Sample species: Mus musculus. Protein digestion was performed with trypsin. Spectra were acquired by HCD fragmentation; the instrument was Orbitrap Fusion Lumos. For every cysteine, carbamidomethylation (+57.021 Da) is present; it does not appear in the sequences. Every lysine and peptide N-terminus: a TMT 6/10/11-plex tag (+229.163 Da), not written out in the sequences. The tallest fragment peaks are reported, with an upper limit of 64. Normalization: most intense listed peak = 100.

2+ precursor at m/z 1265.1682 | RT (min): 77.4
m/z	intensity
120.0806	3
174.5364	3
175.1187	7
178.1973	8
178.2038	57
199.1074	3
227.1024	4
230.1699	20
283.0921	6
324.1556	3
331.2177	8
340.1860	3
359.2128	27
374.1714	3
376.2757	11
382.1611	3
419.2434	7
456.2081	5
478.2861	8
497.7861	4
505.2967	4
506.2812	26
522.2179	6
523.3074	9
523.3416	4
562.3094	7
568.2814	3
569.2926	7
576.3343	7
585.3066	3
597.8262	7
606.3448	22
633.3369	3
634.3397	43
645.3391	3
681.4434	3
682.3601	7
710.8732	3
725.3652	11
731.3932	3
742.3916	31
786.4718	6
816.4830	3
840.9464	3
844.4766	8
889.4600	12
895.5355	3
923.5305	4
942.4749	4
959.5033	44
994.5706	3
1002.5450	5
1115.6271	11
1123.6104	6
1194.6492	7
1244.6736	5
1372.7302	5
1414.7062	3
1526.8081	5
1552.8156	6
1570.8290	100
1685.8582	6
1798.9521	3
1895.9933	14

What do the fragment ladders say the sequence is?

The precursor is at m/z 1265.1682, its charge is 2+, and its neutral mass is 2528.322 Da.

Reading from the C-terminal end, the y series starts at water plus a proton (19.018):
y1 175.1187: +156.1009 = R
y3 419.2434: +244.1247 = a gap (could be F + P, or L/I + M, in either order)
y5 645.3391: +226.0957 = a gap (could be E + P, in either order)
y6 742.3916: +97.0525 = P
y7 889.4600: +147.0684 = F
y8 1002.5450: +113.0850 = L/I
y9 1115.6271: +113.0821 = L/I
y10 1244.6736: +129.0465 = E
y11 1372.7302: +128.0566 = Q
y13 1570.8290: +198.0988 = a gap (could be P + T, in either order)
y14 1685.8582: +115.0292 = D
y15 1798.9521: +113.0939 = L/I
y16 1895.9933: +97.0412 = P
Delta mass, final y ion to intact peptide (MH+): 633.34 = a gap (residues unknown)

b series read N-terminus first; origin at a proton (1.007):
b1 359.2128: +358.2055 = E with the terminal +229.16
b2 506.2812: +147.0684 = F
b3 634.3397: +128.0585 = Q
b4 731.3932: +97.0535 = P
b5 844.4766: +113.0834 = L/I
b6 959.5033: +115.0267 = D
b ion 1414.7062: +455.2029 = a gap (residues unknown)

Together the steps give EFQPLD<gap 198.0988>QELLFP<gap 226.0957><gap 244.1247>R, with each open stretch written as its mass. L stands for leucine or isoleucine, which have the same mass.

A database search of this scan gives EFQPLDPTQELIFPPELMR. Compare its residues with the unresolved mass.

198.0988 = PT (calculated 198.100)
226.0957 = PE (calculated 226.095)
244.1247 = LM (calculated 244.125)
Calculated mass 2528.319 Da; observed 2528.322 Da.

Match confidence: 99%
Assignments: {"175.1187": "y1", "419.2434": "y3", "645.3391": "y5", "742.3916": "y6", "889.4600": "y7", "1002.5450": "y8", "1115.6271": "y9", "1244.6736": "y10", "1372.7302": "y11", "1570.8290": "y13", "1685.8582": "y14", "1798.9521": "y15", "1895.9933": "y16", "359.2128": "b1", "506.2812": "b2", "634.3397": "b3", "731.3932": "b4", "844.4766": "b5", "959.5033": "b6", "1414.7062": "b10", "725.3652": "y6-NH3", "1552.8156": "y13-H2O", "942.4749": "b6-NH3", "331.2177": "a1", "478.2861": "a2", "606.3448": "a3", "816.4830": "a5", "199.1074": "internal-PT", "227.1024": "internal-PE", "324.1556": "internal-PPE", "340.1860": "internal-PEL", "374.1714": "internal-ELM", "456.2081": "internal-PTQE", "568.2814": "internal-PPELM", "569.2926": "internal-PTQEL", "120.0806": "imm F", "230.1699": "cleaved tag"}